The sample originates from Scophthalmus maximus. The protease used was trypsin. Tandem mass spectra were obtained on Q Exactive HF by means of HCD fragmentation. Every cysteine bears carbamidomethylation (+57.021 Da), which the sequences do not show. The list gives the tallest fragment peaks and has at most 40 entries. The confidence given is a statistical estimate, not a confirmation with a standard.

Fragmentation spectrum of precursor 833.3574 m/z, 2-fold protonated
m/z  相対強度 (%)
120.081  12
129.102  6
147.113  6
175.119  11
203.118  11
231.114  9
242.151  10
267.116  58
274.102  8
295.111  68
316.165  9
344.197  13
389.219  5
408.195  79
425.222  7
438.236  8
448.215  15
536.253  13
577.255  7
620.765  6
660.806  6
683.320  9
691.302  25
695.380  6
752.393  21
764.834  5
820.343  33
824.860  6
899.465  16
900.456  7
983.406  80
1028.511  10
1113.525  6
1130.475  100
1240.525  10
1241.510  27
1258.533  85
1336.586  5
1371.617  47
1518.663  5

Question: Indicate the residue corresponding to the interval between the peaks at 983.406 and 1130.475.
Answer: The distance between the peaks is 147.069, which fits the residue mass of phenylalanine (F), 147.068.

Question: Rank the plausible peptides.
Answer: M[Oxidation]FLQFYENESGER 0.90

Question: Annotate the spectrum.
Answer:
120.081 imm(F)
175.119 y1
231.114 b2-CH4SO
242.151 int(LQ)
267.116 a2
274.102 int(ESG)
295.111 b2
344.197 b3-CH4SO
389.219 int(FLQ)
408.195 b3
448.215 y4
536.253 b4
577.255 y5
620.765 y10-H2O²⁺
683.320 b5
691.302 y6
820.343 y7
983.406 y8
1130.475 y9
1240.525 y10-H2O
1241.510 y10-NH3
1258.533 y10
1371.617 y11

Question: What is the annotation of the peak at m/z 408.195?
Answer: That peak, m/z 408.195, is b3: the first 3 residues (MFL), charge 1+.

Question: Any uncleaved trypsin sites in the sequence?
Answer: There are none.